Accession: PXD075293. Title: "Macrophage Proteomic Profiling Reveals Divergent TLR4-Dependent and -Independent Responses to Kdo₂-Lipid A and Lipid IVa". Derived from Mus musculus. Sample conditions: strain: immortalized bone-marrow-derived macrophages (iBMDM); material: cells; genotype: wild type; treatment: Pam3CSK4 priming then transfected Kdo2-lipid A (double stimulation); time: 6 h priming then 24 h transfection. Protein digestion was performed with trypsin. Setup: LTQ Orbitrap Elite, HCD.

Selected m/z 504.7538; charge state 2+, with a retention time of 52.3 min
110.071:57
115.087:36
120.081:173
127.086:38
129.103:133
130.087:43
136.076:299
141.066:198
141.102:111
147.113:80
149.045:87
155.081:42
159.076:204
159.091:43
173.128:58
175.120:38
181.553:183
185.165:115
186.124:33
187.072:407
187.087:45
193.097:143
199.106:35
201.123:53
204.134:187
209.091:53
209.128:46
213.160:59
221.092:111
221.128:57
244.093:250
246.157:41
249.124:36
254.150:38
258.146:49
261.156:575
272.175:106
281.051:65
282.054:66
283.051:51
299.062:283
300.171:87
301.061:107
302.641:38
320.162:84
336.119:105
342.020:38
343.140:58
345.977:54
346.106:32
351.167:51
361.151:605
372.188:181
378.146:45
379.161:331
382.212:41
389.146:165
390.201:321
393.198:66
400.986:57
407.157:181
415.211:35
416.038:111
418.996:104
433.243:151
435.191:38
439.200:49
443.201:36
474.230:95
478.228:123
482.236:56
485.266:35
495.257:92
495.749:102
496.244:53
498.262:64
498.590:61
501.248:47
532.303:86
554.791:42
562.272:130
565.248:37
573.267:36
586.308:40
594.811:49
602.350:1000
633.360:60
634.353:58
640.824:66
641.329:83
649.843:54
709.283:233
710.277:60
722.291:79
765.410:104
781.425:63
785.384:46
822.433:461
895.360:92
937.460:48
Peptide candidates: {"ADGYVLE(cam)GK": "leaning, 75%", "other": "doubtful, 25%"}
Measured neutral mass: 1007.493 Da
Peak assignments:
- y1-H2O, 129.10
- y1-NH3, 130.09
- immonium Y, 136.08
- y1, 147.11
- a2, 159.08
- y2-H2O, 186.12
- b2, 187.07
- y2, 204.13
- b3, 244.09
- int. GYV, 320.16
- int. DGY, 336.12
- y3-H2O, 372.19
- a4, 379.16
- b4-H2O, 389.15
- y3, 390.20
- b4, 407.16
- int. GYVL, 433.24
- int. DGYV, 435.19
- y4-H2O, 485.27
- precursor-H2O²⁺, 495.75
- precursor-NH3²⁺, 496.24
- y5, 602.35
- y6, 765.41
- y7, 822.43
- y8, 937.46